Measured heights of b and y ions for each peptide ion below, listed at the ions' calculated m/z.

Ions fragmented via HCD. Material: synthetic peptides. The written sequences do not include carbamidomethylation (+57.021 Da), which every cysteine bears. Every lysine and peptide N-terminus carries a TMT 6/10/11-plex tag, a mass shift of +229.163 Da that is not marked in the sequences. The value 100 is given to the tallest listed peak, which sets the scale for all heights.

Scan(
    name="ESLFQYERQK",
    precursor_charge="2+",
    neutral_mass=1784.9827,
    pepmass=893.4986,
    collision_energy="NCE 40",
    ms2=[
    (359.2128, 43, "b1"),
    (376.2757, 100, "y1"),
    (446.2448, 42, "b2"),
    (504.3343, 21, "y2"),
    (559.3289, 46, "b3"),
    (660.4354, 24, "y3"),
    (706.3973, 32, "b4"),
    (834.4559, 39, "b5"),
    (952.5413, 12, "y5"),
    (1126.5618, 20, "b7"),
    (1227.6683, 34, "y7"),
    (1427.7844, 24, "y9")
]
)

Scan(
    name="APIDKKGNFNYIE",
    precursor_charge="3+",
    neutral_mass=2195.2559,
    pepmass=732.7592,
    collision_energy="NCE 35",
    ms2=[
    (148.0604, 13, "y1"),
    (261.1445, 18, "y2"),
    (301.2073, 100, "b1"),
    (492.3181, 5, "b5^2"),
    (511.3441, 5, "b3"),
    (626.3711, 61, "b4"),
    (670.9471, 5, "b6^2"),
    (699.4578, 3, "b7^2"),
    (756.4792, 8, "b8^2"),
    (785.9533, 32, "y9^2"),
    (830.0135, 3, "b9^2"),
    (843.4668, 3, "y10^2"),
    (887.0350, 24, "b10^2"),
    (948.5352, 29, "y12^2"),
    (968.5666, 11, "b11^2")
]
)

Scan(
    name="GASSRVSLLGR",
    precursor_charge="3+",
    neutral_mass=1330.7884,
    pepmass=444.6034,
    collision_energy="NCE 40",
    ms2=[
    (175.1190, 98, "y1"),
    (229.6579, 1, "y4^2"),
    (232.1404, 30, "y2"),
    (287.1917, 13, "b1"),
    (344.7006, 48, "b5^2"),
    (345.2245, 44, "y3"),
    (358.2288, 38, "b2"),
    (394.2348, 4, "b6^2"),
    (400.7587, 4, "y7^2"),
    (437.7508, 43, "b7^2"),
    (444.2747, 24, "y8^2"),
    (445.2608, 100, "b3"),
    (458.3085, 32, "y4"),
    (487.7907, 7, "y9^2"),
    (494.2929, 42, "b8^2"),
    (523.3093, 8, "y10^2"),
    (532.2928, 24, "b4"),
    (545.3406, 95, "y5"),
    (550.8349, 19, "b9^2"),
    (579.3456, 28, "b10^2"),
    (644.4090, 49, "y6"),
    (688.3940, 1, "b5"),
    (874.4944, 1, "b7"),
    (974.5742, 1, "y9"),
    (987.5784, 1, "b8")
]
)

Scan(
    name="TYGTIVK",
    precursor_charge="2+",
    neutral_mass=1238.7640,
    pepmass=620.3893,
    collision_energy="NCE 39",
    ms2=[
    (331.2179, 42, "b1"),
    (376.2757, 100, "y1"),
    (475.3441, 41, "y2"),
    (494.2812, 14, "b2"),
    (551.3027, 14, "b3"),
    (588.4282, 18, "y3"),
    (652.3503, 35, "b4"),
    (689.4759, 9, "y4"),
    (746.4974, 22, "y5"),
    (765.4344, 30, "b5"),
    (864.5028, 20, "b6"),
    (909.5607, 21, "y6")
]
)

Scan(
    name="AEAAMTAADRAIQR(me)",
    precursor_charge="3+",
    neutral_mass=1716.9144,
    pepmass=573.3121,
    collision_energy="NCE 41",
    ms2=[
    (189.1346, 80, "y1"),
    (301.2073, 19, "b1"),
    (317.1932, 11, "y2"),
    (329.2114, 53, "y5^2"),
    (386.7249, 2, "y6^2"),
    (422.2434, 2, "y7^2"),
    (430.2499, 32, "b2"),
    (430.2773, 8, "y3"),
    (457.7620, 2, "y8^2"),
    (501.2870, 57, "b3"),
    (501.3144, 34, "y4"),
    (508.2858, 2, "y9^2"),
    (572.3242, 100, "b4"),
    (609.3109, 9, "b10^2"),
    (609.3246, 5, "y11^2"),
    (644.8295, 7, "b11^2"),
    (644.8431, 10, "y12^2"),
    (657.4155, 6, "y5"),
    (701.3715, 7, "b12^2"),
    (703.3646, 33, "b5"),
    (709.3644, 11, "y13^2"),
    (765.4008, 9, "b13^2"),
    (804.4123, 12, "b6"),
    (875.4494, 4, "b7"),
    (946.4865, 3, "b8"),
    (1061.5134, 9, "b9")
]
)

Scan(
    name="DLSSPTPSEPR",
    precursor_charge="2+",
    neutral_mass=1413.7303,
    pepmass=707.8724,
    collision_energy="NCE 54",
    ms2=[
    (175.1190, 74, "y1"),
    (272.1717, 65, "y2"),
    (345.1971, 100, "b1"),
    (401.2143, 1, "y3"),
    (458.2812, 22, "b2"),
    (488.2463, 1, "y4"),
    (545.3132, 26, "b3"),
    (585.2991, 6, "y5"),
    (632.3453, 21, "b4"),
    (729.3980, 1, "b5"),
    (783.3995, 1, "y7"),
    (830.4457, 2, "b6")
]
)